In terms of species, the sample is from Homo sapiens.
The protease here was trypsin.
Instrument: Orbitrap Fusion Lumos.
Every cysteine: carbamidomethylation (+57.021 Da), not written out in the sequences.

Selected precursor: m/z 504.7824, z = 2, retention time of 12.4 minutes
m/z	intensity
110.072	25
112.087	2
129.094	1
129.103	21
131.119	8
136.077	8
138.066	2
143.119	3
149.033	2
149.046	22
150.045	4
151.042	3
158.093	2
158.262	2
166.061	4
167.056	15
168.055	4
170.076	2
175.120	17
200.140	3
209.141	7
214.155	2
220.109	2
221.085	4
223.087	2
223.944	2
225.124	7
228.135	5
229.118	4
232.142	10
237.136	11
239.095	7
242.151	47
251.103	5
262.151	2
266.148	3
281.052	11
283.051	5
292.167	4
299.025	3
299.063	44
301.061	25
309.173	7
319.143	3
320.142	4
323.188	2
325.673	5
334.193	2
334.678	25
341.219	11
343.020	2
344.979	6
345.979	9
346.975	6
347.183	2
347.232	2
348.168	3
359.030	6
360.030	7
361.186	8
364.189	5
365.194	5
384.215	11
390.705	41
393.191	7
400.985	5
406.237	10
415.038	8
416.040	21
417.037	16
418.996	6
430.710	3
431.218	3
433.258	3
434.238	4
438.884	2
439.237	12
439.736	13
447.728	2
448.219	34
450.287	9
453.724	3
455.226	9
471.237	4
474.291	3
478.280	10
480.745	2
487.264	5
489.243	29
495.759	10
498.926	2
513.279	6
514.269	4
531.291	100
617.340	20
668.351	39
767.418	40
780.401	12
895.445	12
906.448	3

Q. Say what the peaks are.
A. y1 = 175.120; y2 = 262.151; y4 = 434.238; y5 = 531.291; y5(2+) = 266.148; y6 = 668.351; y6(2+) = 334.678; y7 = 767.418; y7(2+) = 384.215; b2 = 242.151; b3 = 341.219; b4 = 478.280; y1-17 = 158.093; y5-18 = 513.279; y5-17 = 514.269; y6-18(2+) = 325.673; y8-18(2+) = 439.237; b2-17 = 225.124; a2 = 214.155; a4 = 450.287; int(QVH) = 365.194; imm(H) = 110.072; imm(R-17) = 112.087; y8-18(2+) iso1 = 439.736

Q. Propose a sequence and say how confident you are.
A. IQVHPTASR
Probability: 99%

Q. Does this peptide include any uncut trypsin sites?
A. The peptide contains none.

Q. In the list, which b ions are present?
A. b2, b3 and b4.

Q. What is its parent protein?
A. IQ domain-containing protein N (IQCN, Q9H0B3), residues 403 to 411.